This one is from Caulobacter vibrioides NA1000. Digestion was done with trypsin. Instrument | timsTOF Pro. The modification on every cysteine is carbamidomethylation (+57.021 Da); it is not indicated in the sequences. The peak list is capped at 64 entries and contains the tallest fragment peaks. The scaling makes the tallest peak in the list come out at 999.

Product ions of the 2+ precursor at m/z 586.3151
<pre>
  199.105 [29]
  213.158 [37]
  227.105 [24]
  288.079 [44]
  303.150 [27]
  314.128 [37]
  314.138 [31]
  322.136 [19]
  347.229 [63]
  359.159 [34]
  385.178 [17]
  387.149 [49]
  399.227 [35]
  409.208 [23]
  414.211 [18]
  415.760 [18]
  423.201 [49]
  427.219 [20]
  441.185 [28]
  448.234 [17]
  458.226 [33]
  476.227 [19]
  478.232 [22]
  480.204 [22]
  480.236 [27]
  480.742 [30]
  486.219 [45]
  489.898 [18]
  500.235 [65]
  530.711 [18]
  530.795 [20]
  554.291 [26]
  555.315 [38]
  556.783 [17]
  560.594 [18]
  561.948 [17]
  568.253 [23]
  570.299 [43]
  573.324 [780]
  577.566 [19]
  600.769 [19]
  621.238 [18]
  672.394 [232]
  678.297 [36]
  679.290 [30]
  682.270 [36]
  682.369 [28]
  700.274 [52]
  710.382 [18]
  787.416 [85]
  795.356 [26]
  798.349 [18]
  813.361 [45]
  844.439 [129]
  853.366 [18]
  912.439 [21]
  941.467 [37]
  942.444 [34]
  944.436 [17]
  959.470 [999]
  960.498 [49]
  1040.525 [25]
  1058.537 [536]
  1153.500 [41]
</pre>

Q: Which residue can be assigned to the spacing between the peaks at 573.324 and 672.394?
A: Observed difference: 99.070. Matching residue: valine (V). Residue mass: 99.068.

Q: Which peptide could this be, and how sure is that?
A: IVN(deam)GDVPESLK
Chance of being right: 0.99
Other possibilities: n/a

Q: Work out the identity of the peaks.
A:
b2: 213.158
y3: 347.229
internal-VN(deam)GD: 387.149
y8-NH3++: 414.211
internal-PESL: 427.219
y9++: 480.236
y9++ 13C: 480.742
b5: 500.235
y5-H2O: 555.315
y5: 573.324
y6: 672.394
y7: 787.416
y8: 844.439
b9: 912.439
y9-H2O: 941.467
y9-NH3: 942.444
y9: 959.470
y10-H2O: 1040.525
y10: 1058.537

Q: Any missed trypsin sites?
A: Zero.

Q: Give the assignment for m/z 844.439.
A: The identity of the m/z 844.439 peak is y8: the last 8 residues (GDVPESLK), charge 1+.

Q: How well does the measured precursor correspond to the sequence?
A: The theoretical value, m/z 586.3139, yields a relative error of +2.1 ppm.

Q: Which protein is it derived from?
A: Chaperone protein ClpB (clpB, Q9A9T4), residues 223 to 233.